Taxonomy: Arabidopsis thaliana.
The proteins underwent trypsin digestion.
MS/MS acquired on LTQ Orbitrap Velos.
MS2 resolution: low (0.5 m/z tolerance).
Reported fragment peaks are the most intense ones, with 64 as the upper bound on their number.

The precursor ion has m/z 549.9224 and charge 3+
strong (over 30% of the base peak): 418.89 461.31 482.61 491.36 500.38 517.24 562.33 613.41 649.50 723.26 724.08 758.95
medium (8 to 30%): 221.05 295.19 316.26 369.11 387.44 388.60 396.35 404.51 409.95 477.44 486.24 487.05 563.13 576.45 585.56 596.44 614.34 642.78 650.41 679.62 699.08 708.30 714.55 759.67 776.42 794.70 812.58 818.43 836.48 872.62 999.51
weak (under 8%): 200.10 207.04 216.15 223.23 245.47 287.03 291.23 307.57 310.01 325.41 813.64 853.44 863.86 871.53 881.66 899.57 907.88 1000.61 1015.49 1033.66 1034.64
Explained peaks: 291.23 -> y3+ +GSK | 404.51 -> y4+ +L | 461.31 -> y5+ +G | 562.33 -> y6+ +T | 649.50 -> y7+ +S | 325.41 -> y7++ | 812.58 -> y8+ +Y | 899.57 -> y9+ +S | 836.48 -> b7+ | 418.89 -> b7++ | 999.51 -> b8+ +Y | 500.38 -> b8++ | 679.62 -> b12++ | 818.43 -> b7-H2O+ | 409.95 -> b7-H2O++ | 491.36 -> b8-H2O++ | 585.56 -> b10-H2O++ | 699.08 -> b13-H2O++ | 316.26 -> a3+ or y7-H2O++ | 563.13 -> y6+ 13C | 650.41 -> y7+ 13C | 813.64 -> y8+ 13C | 1000.61 -> b8+ 13C
Top candidate: SKQEM(+15.99)ESYSTGLGSK - secure
Chemical formula: C67H110N18O28S; Monoisotopic mass: 1646.7458 Da; Precursor error: -0.2 ppm; Bond coverage: 7 of 14; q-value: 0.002; From protein: Zinc finger CCCH domain-containing protein 36 (At3g12130, Q9C7C3); Organism: Arabidopsis thaliana; Neutral mass: 1646.745 Da; Residues whose order the peaks leave open: S1-E6, G13-K15